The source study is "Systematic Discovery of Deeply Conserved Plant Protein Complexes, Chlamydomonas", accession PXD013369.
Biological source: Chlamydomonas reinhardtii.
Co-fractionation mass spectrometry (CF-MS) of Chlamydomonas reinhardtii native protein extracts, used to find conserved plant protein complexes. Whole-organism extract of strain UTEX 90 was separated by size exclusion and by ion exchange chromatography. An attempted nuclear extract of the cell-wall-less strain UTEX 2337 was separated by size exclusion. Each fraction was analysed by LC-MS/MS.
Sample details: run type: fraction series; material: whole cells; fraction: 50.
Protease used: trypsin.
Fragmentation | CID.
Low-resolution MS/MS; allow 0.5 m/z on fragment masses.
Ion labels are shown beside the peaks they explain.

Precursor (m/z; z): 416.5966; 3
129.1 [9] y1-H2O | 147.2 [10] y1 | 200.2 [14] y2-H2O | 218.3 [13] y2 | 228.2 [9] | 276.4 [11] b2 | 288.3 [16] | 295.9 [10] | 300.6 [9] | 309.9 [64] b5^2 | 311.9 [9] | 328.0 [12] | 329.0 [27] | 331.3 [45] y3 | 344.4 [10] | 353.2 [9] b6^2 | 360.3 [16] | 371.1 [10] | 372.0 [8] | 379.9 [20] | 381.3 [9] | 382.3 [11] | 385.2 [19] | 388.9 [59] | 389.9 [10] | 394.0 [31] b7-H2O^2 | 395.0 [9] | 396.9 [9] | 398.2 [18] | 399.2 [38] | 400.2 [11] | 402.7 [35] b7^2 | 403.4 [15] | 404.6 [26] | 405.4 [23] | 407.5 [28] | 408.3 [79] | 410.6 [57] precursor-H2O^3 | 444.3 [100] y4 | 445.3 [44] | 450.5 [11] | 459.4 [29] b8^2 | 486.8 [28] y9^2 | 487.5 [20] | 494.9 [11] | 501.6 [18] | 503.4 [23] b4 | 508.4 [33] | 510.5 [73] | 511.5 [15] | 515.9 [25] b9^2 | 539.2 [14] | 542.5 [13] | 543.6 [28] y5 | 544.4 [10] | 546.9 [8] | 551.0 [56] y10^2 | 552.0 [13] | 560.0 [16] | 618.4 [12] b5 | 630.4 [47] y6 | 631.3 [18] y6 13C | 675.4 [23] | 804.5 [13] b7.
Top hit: FKKVDSVIIAK
How sure: 0.99
PTMs: none
Calculated mass: 1246.7649 Da
Error: +2.4 ppm
Intensity explained: 45%
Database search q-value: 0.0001
From protein: Protein disulfide-isomerase (PDI, O48949)
Organism: Chlamydomonas reinhardtii
Precursor neutral mass: 1246.768 Da